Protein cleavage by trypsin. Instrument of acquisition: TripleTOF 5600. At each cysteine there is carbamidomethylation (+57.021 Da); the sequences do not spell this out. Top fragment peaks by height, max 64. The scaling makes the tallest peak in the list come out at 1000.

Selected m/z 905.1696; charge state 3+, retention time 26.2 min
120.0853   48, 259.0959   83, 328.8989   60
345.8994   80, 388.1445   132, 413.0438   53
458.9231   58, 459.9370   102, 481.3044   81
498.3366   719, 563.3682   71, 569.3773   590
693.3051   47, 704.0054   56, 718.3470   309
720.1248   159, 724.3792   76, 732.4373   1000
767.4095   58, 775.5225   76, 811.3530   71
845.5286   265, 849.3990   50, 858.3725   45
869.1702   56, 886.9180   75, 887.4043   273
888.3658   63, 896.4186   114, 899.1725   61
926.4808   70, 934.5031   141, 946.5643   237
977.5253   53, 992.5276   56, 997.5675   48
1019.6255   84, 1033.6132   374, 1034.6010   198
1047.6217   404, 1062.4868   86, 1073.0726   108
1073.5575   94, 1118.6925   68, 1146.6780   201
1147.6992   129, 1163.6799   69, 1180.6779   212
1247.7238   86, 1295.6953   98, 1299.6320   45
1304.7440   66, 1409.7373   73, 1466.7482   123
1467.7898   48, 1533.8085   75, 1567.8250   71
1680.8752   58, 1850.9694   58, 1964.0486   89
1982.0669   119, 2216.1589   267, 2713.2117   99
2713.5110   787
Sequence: EEIPRVPIIVTGNDFSTLYAPLIR
How sure: 99%
Not ruled out: none in contention
Modified residues: none
Formula: C125H201N31O36
Explained intensity: 62%
Bonds covered: 13 of 23
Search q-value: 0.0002
Precursor neutral mass: 2712.487 Da
Order not shown by the fragments: I3-I9, P21-R24
Assigned peaks: y4 = 498.34, y5 = 569.38, y6 = 732.44, y7 = 845.53, y8 = 946.56, y9 = 1033.61, y10 = 1180.68, y11 = 1295.70, y12 = 1409.74, y13 = 1466.75, y14 = 1567.83, b2 = 259.10, b9 = 1047.62, b10 = 1146.68, b11 = 1247.72, b12 = 1304.74, b14 = 1533.81, b14(2+) = 767.41, b15 = 1680.88, b18 = 1982.07, b19(2+) = 1073.07, b20 = 2216.16, y4-NH3 = 481.30, b17-H2O = 1850.97, b17-NH3(2+) = 926.48, b18-H2O = 1964.05, a9 = 1019.63, a10 = 1118.69, precursor-H2O(3+) = 899.17, internal TGND = 388.14, internal PRVPI = 563.37